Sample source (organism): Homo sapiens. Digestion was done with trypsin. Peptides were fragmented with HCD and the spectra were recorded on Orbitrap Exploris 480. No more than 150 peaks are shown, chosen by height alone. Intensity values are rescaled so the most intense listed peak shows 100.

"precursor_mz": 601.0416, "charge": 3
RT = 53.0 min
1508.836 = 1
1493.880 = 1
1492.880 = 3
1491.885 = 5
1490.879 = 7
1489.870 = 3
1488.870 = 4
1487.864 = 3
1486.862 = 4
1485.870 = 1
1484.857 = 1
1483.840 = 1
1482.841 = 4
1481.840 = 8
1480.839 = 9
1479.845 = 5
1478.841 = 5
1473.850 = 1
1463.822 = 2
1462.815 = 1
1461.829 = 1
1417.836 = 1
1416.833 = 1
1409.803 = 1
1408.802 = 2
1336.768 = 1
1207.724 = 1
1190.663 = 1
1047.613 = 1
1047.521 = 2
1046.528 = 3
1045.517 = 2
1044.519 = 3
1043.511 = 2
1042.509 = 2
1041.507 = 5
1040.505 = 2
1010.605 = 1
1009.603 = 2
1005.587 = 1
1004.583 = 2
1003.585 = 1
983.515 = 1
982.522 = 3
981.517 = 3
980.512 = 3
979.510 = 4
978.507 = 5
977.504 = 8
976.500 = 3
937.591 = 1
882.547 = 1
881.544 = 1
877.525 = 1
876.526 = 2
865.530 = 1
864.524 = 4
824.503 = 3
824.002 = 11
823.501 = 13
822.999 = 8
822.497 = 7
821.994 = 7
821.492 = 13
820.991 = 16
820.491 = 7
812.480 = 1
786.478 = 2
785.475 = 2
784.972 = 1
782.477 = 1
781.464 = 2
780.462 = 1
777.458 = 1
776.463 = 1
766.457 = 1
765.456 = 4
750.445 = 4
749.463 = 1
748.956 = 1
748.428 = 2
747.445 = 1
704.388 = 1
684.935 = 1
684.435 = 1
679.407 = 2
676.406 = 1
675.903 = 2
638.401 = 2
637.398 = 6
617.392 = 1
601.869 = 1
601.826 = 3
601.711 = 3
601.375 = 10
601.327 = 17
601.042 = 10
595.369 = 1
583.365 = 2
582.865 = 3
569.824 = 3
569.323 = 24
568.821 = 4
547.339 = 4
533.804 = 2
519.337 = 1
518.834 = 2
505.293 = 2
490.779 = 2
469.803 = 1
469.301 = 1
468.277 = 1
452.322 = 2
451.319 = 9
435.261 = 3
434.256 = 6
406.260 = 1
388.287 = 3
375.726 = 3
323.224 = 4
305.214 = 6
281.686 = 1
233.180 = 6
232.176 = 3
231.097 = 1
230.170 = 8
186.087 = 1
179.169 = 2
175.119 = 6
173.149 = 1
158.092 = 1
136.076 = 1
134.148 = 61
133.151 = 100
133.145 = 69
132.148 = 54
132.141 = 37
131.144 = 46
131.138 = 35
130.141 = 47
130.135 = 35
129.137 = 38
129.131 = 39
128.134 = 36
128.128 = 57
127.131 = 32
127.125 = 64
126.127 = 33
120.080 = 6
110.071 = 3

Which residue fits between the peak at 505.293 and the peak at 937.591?
The difference is 432.298, which corresponds to lysine (K) with a TMTpro tag, residue mass 432.302.

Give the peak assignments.
451.32 y1 +K[TMTpro]
637.40 y2 +W
765.46 y3 +Q
864.52 y4 +V
684.44 y6^2 +AK[TMTpro]
434.26 b1 +[TMTpro]-E
505.29 b2 +A
937.59 b3 +K[TMTpro]
469.30 b3^2
518.83 b4^2 +V
582.87 b5^2 +Q
675.90 b6^2 +W
747.45 y3-H2O
748.43 y3-NH3
406.26 a1
595.37 p-NH3^3
601.04 p^3
305.21 whole tag
126.13 reporter
127.13 reporter
127.13 reporter
128.13 reporter
128.13 reporter
129.13 reporter
129.14 reporter
130.14 reporter
130.14 reporter
131.14 reporter
131.14 reporter
132.14 reporter
132.15 reporter
133.15 reporter
133.15 reporter
134.15 reporter
435.26 b1 M+1
452.32 y1 M+1
469.80 b3^2 M+1
519.34 b4^2 M+1
583.37 b5^2 M+1
601.38 p^3 M+1
601.71 p^3 M+2
638.40 y2 M+1
676.41 b6^2 M+1
684.94 y6^2 M+1
766.46 y3 M+1
865.53 y4 M+1

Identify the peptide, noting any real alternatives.
[TMTpro]-EAK[TMTpro]VQWK[TMTpro]
Confidence in the match: very high

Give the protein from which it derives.
Immunoglobulin kappa constant (IGKC, P01834), residues 36 to 42 (other genes whose proteins hold it: 1).

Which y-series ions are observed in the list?
y1, y2, y3, y4 and y6.

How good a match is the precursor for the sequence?
The m/z calculates to 601.0433, so the error is -2.8 ppm.